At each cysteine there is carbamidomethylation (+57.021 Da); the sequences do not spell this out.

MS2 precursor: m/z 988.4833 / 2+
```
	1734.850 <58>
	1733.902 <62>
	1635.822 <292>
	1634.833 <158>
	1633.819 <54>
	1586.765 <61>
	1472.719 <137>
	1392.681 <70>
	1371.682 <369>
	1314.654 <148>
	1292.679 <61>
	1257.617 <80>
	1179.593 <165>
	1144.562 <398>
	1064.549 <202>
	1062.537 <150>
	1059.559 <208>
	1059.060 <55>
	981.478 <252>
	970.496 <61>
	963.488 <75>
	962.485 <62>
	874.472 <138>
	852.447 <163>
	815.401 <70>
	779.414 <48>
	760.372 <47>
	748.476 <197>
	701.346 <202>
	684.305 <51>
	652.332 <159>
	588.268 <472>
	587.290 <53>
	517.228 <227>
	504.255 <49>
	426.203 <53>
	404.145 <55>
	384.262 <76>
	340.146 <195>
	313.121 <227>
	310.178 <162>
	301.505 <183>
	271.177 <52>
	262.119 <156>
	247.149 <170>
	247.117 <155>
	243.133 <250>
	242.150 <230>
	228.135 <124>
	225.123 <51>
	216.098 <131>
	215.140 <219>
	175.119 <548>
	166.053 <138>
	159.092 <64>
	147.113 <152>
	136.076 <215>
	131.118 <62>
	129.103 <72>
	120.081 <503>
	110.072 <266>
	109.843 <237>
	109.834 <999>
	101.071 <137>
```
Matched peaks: {"120.081": "imm F", "129.103": "y1-H2O", "136.076": "imm Y", "147.113": "y1", "215.140": "a2", "216.098": "internal-TGG", "225.123": "b2-H2O", "228.135": "internal-GGL", "243.133": "b2", "310.178": "y2", "504.255": "b4", "587.290": "b5-H2O", "588.268": "b5-NH3", "652.332": "y5", "815.401": "b8-NH3", "852.447": "y7", "963.488": "y8-H2O", "981.478": "y8", "1144.562": "y9", "1257.617": "y10", "1314.654": "y11", "1371.682": "y12", "1472.719": "y13", "1586.765": "y14"}
Peptide: ELFNTGGLYETVNEVYK, probability 99%
Modifications: none | Elemental formula: C90H134N20O30 | Explained intensity: 40% | Bond coverage: 12 of 16 | Precursor neutral mass: 1974.952 Da | Cleavage: one end was not made by the enzyme

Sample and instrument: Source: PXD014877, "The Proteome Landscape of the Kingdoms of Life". Sample details: organism: Gallus gallus; fraction: high-pH fraction 7. Proteins were subjected to digestion with trypsin. Fragmentation: HCD; instrument: Q Exactive.